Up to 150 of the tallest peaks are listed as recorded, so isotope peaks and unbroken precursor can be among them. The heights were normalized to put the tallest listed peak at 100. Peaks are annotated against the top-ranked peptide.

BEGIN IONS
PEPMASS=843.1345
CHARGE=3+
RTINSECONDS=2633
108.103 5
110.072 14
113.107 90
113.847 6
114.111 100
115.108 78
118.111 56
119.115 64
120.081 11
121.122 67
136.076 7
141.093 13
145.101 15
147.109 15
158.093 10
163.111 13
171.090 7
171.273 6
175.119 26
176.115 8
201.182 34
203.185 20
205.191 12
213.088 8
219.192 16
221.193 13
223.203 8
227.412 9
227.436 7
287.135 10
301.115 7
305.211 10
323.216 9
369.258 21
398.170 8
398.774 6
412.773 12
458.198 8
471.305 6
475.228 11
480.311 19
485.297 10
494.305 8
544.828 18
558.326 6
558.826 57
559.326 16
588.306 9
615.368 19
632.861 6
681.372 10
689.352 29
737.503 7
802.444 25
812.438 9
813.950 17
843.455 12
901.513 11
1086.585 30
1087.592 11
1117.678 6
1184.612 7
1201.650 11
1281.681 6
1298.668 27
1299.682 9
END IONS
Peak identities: 175.119 (y1 +R), 475.228 (y4 +GNE), 588.306 (y5 +I), 689.352 (y6 +T), 802.444 (y7 +I), 901.513 (y8 +V), 1086.585 (y10 +GQ), 1298.668 (y12 +PD), 737.503 (b1 +[+304.2054]-K[+304.2054]), 369.258 (b1^2), 412.773 (b2^2 +S), 494.305 (b3^2 +Y), 558.826 (b4^2 +E), 615.368 (b5^2 +L), 813.950 (b9^2), 158.093 (y1-NH3), 287.135 (y2-NH3), 458.198 (y4-NH3), 485.297 (b3-H2O^2), 213.088 (PD internal), 136.076 (immonium Y), 305.211 (tag ion), 113.107 (reporter ion), 114.111 (reporter ion), 115.108 (reporter ion), 118.111 (reporter ion), 119.115 (reporter ion), 121.122 (reporter ion), 559.326 (b4^2 M+1), 1087.592 (y10 M+1), 1299.682 (y12 M+1)
Interpretation: [+304.2054]-K[+304.2054]SYELPDGQVITIGNER
Reliability: 99%
Intensity explained: 70%
Bond coverage: 12 of 16
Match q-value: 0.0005
Cleavage: one end was not made by the enzyme

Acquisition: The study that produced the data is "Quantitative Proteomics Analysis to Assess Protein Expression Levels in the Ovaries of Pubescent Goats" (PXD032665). Taxon: Capra hircus. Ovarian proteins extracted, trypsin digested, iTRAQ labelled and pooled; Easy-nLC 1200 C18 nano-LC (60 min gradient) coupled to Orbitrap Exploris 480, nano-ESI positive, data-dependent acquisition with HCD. Sample conditions: strain: Anhui white goat; material: ovary; itraq mix: prepubertal and pubertal ovaries. Proteolysis: trypsin.